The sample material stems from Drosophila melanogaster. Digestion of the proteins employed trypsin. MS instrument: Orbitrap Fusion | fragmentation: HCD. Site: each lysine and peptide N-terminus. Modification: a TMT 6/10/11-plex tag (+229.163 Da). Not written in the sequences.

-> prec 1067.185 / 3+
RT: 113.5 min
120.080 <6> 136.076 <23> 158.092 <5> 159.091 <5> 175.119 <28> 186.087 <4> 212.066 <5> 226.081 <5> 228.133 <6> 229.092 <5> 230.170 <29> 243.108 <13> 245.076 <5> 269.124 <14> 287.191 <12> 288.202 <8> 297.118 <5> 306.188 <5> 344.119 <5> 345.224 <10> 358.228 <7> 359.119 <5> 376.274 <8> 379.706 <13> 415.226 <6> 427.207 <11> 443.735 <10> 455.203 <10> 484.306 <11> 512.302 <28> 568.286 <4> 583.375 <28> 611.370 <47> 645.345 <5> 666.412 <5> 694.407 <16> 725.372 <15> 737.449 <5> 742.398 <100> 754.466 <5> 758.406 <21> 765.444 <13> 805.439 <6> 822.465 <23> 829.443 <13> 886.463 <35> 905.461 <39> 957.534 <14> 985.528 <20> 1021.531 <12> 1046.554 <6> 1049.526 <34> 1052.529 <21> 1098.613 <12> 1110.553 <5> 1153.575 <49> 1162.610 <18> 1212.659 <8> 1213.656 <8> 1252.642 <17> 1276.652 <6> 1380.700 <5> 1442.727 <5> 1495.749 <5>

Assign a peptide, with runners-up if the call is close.
- GPQVM(ox)AGYLNNDEANQVTFYPGNWLR (prob. 0.99)

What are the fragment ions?
immonium F at 120.080; immonium Y at 136.076; y1-NH3 at 158.092; immonium W at 159.091; y1 at 175.119; int AN at 186.087; int QV at 228.133; int NN at 229.092; tag ion at 230.170; int NQ at 243.108; int DE at 245.076; int PGN at 269.124; b1 at 287.191; y2 at 288.202; int NND at 344.119; int NDE at 359.119; int PGNW at 455.203; a3 at 484.306; b3 at 512.302; y9-H2O^2+ at 568.286; a4 at 583.375; b4 at 611.370; y5 at 645.345; b5-CH4SO at 694.407; y6-NH3 at 725.372; y6 at 742.398; b5 at 758.406; b6-CH4SO at 765.444; b7-CH4SO at 822.465; b6 at 829.443; b7 at 886.463; y7 at 905.461; b8-CH4SO at 985.528; a8 at 1021.531; b8 at 1049.526; y8 at 1052.529; b9-CH4SO at 1098.613; y9 at 1153.575; b9 at 1162.610; b10-CH4SO at 1212.659; b10-CH4SO M+1 at 1213.656; y10 at 1252.642; b10 at 1276.652; y11 at 1380.700

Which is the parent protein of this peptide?
Luciferin 4-monooxygenase (pdgy, Q9VXZ8), residues 450 to 475.

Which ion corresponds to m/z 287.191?
m/z 287.191 is labelled b1, which refers to the first residue (G), charge 1+.

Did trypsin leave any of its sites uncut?
None present.

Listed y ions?
y1, y2, y5, y6, y7, y8, y9, y10 and y11.